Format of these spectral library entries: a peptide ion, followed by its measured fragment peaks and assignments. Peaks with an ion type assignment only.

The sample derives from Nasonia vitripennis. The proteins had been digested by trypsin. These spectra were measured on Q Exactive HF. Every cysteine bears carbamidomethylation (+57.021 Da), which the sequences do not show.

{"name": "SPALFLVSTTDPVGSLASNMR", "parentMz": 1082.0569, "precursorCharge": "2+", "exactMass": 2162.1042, "peaks": {"1031.53": [100, "y10+"], "1435.68": [79, "y14+"], "1534.75": [39, "y15+"], "629.37": [36, "b6+"], "516.28": [33, "b5+"], "256.13": [30, "b3+"], "1647.83": [26, "y16+"], "1247.60": [25, "y12+"], "1348.65": [22, "y13+"], "369.21": [22, "b4+"], "1146.55": [21, "y11+"], "728.44": [21, "b7+"], "835.40": [14, "y8+"], "341.22": [14, "a4+"], "175.12": [13, "y1+"], "601.37": [12, "a6+"], "611.36": [11, "b6-H2O+"], "282.18": [11, "int. PAL"], "173.13": [11, "int. SL-CO"], "488.29": [10, "a5+"], "498.27": [10, "b5-H2O+"], "201.12": [10, "int. SL"], "429.25": [9, "int. PALF"], "169.10": [9, "int. PA"], "578.27": [8, "y5+"]}}
Confidence: 0.99

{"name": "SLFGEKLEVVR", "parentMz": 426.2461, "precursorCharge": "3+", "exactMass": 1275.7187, "peaks": {"173.13": [100, "a2+"], "120.08": [67, "imm. F"], "538.81": [43, "y9++"], "175.12": [34, "y1+"], "201.12": [33, "b2+"], "615.38": [27, "y5+"], "465.27": [22, "y8++"], "743.48": [10, "y6+"], "102.06": [9, "imm. E"], "372.24": [7, "y6++"], "183.11": [7, "b2-H2O+"], "428.25": [7, "y7-NH3++"], "373.26": [5, "y3+"]}}
Confidence: 0.99